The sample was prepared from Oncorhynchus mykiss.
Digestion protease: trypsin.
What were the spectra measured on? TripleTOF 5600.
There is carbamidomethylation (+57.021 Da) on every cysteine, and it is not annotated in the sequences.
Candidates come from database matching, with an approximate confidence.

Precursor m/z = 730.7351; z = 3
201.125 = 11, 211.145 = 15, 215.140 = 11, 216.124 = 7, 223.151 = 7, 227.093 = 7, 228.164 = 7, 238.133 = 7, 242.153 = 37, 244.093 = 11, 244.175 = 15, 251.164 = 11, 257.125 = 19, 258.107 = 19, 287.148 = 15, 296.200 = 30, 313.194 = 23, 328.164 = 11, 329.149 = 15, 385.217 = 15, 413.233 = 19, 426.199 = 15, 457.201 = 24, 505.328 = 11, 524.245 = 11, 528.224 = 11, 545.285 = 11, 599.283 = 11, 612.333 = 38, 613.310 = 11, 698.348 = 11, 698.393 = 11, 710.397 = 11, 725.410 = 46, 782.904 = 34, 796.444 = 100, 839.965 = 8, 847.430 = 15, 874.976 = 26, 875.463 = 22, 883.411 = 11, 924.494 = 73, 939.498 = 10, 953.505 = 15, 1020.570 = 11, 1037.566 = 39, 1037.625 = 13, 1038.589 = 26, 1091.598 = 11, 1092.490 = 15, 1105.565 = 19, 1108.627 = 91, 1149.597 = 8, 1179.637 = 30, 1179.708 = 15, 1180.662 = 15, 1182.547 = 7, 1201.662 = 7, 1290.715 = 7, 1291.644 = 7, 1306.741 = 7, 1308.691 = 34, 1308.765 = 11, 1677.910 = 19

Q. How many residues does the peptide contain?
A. Residues: 21.

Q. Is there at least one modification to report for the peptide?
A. No.

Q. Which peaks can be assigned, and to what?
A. 413.23 y3; 612.33 y5; 725.41 y6; 796.44 y7; 924.49 y8; 1037.57 y9; 1108.63 y10; 1179.64 y11; 1308.69 y12; 782.90 y15(2+); 1677.91 y16; 874.98 y17(2+); 201.13 b2; 1020.57 y9-NH3; 1091.60 y10-NH3; 1290.72 y12-H2O; 296.20 b3-H2O; 215.14 internal TL; 257.13 internal GAQ; 258.11 internal QE; 329.15 internal AQE

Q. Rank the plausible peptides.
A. VTLQAIGAQEAALQAIAQHTR [99%]

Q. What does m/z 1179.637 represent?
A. The ion observed at m/z 1179.637 is y11. It represents the last 11 residues (AALQAIAQHTR), charge 1+.

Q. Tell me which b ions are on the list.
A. b2.